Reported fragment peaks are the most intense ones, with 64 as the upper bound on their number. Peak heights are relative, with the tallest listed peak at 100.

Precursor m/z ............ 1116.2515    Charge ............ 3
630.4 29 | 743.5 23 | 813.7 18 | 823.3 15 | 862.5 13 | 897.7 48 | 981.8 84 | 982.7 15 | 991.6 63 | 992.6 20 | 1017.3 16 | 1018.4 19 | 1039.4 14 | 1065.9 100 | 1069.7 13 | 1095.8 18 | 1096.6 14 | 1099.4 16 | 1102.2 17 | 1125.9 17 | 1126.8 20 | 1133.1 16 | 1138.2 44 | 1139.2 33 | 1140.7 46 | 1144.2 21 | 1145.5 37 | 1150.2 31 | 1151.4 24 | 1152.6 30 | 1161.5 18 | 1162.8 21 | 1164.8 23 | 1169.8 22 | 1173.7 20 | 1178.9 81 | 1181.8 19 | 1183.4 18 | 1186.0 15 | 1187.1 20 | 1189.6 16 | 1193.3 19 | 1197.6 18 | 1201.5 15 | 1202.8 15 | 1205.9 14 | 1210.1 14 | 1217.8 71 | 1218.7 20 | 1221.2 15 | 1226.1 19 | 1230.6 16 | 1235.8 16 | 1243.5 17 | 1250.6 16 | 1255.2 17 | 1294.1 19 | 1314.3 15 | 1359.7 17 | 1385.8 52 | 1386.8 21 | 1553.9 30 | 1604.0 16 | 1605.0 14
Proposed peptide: [+229.1629]-EFLAATEPEPAPAPAPEEWLDILGN[+0.9840]GLLR [likely]
Observed mass: 3345.733 Da
Annotated peaks: 630.4: y6; 743.5: y7; 813.7: y14++; 862.5: b6; 897.7: y16++; 981.8: y18++; 991.6: b7; 992.6: b7 13C; 1017.3: y19++; 1039.4: b18++; 1065.9: y20++; 1178.9: y22++; 1217.8: b9; 1218.7: b9 13C; 1243.5: y23++; 1294.1: y24++ or b22-H2O++; 1385.8: b11; 1386.8: b11 13C; 1553.9: b13

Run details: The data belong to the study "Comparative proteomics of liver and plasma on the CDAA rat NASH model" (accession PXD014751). The sample was obtained from Rattus norvegicus. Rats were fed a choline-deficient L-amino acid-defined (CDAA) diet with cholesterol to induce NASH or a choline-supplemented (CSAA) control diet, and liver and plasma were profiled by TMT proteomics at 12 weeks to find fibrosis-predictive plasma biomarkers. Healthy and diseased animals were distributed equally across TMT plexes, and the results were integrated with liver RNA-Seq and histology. Sample conditions: strain: Han Wistar (RjHan:WI); time: 12 weeks on diet; diet: CDAA and CSAA animals mixed in one TMT plex. Peptides were produced with trypsin as the protease. Fragmentation was carried out by CID, with Orbitrap Fusion Lumos as the instrument. Fragment m/z values are accurate only to about 0.5.